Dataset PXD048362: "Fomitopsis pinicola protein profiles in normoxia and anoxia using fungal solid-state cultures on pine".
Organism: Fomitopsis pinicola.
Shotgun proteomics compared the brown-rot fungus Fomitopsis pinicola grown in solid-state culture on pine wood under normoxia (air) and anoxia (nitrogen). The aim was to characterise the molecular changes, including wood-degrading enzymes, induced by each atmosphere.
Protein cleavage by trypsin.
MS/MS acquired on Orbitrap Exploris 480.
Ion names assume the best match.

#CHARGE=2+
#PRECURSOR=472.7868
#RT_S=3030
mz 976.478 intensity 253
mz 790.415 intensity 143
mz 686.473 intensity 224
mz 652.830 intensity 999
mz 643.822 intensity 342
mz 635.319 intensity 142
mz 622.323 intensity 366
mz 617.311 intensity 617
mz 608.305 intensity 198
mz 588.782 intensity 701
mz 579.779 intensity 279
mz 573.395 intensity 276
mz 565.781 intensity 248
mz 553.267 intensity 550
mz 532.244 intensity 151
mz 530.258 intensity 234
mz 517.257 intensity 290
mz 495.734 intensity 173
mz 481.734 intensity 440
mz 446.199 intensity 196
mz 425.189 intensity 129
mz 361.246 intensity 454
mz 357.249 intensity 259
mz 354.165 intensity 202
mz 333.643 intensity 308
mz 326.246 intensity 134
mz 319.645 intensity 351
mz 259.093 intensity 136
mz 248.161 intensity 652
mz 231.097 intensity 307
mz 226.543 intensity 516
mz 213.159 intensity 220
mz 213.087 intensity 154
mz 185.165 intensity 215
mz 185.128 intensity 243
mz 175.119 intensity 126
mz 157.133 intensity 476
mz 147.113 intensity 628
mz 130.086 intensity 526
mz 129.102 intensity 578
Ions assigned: 147.113 [y1] | 248.161 [y2] | 361.246 [y3] | 573.395 [y5] | 259.093 [b2] | 129.102 [y1-H2O] | 130.086 [y1-NH3] | 354.165 [b3-H2O] | 231.097 [a2] | 326.246 [int(LVI)]
Best hit: EELVILTK
Probability correct: 0.90
Also possible: EELVIITK, 0.05
I/L variants: identical fragment masses.
Chemical formula: C43H77N9O14 | Calculated monoisotopic mass: 943.5590 Da | Error: +0.1 ppm | Intensity explained: 29% | Cleavages seen: 5 of 7 | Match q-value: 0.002 | Neutral mass: 943.559 Da